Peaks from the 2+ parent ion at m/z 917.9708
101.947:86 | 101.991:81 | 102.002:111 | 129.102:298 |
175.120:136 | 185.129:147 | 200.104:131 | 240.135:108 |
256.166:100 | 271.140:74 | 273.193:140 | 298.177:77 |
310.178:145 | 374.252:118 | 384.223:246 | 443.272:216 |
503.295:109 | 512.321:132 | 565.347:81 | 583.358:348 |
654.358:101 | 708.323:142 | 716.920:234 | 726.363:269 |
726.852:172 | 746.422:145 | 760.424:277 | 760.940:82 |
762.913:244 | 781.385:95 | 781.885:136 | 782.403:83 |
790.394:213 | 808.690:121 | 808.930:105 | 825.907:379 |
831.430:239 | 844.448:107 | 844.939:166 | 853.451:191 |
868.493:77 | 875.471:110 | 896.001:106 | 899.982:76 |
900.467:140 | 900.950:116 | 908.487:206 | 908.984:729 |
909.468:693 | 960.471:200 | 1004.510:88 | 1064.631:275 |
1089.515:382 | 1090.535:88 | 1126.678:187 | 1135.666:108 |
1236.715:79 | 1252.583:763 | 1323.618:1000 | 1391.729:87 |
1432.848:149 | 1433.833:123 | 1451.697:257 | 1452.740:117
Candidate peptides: {"LAAQKAYEEAQEEKAR": "99%"}
Chemical formula: C78H127N23O28
Calculated mass: 1833.9221 Da
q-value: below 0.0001
From protein: Peptidase M60 domain-containing protein (Amuc_1514, B2ULE8)
Residues: 96-111
Organism: Akkermansia muciniphila
Observed mass: 1833.927 Da
Residues the ladder does not order: L1-A2, A10-E12, K14-A15
Ion assignments: 175.120 y1, 374.252 y3, 503.295 y4, 831.430 y7, 960.471 y8, 1089.515 y9, 1252.583 y10, 1323.618 y11, 726.363 y12++, 790.394 y13++, 825.907 y14++, 185.129 b2, 256.166 b3, 384.223 b4, 512.321 b5, 583.358 b6, 746.422 b7, 875.471 b8, 1004.510 b9, 781.385 y13-H2O++, 781.885 y13-NH3++, 565.347 b6-H2O, 909.468 precursor-NH3++, 200.104 int AQ, 271.140 int AAQ

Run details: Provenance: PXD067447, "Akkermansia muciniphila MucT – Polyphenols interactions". Material from Akkermansia muciniphila ATCC BAA-835 was analysed. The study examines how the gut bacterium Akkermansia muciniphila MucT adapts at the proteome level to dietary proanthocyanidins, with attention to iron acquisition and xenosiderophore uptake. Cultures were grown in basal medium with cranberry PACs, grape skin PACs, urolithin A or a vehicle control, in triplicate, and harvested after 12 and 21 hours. Peptides were produced with trypsin as the protease. MS2 spectra: HCD, acquired on Orbitrap Exploris 480.